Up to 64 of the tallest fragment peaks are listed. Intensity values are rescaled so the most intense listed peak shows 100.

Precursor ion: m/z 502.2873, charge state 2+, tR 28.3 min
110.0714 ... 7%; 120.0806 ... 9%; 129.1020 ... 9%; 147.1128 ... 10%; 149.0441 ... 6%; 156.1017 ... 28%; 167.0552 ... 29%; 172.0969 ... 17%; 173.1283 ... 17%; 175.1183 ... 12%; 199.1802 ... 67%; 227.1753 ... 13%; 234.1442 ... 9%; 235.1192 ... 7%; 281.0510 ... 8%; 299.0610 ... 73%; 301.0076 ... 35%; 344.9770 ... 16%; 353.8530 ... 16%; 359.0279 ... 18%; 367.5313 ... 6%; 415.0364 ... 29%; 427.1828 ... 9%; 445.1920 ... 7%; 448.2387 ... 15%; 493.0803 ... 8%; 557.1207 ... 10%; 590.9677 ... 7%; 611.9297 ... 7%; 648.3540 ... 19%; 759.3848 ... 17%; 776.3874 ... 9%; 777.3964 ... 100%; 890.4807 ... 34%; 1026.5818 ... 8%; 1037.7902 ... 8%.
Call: LIEVEK(cm)SK
Reliability: 0.70
Peak labels: 777.40 (y6), 199.18 (a2), 890.48 (y7), 648.35 (y5), 759.38 (y6-H2O), 227.18 (b2), 147.11 (y1), 129.10 (y1-H2O), 234.14 (y2)

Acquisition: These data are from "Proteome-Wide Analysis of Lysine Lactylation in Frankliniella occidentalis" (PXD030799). In terms of species, the sample is from Frankliniella sp. BIOUG14947-G11. Sample conditions: material: whole insect; extract: anti-lactyllysine immunoaffinity enrichment. Peptides were generated by digestion with trypsin. Acquisition details: instrument Q Exactive HF, fragmentation HCD.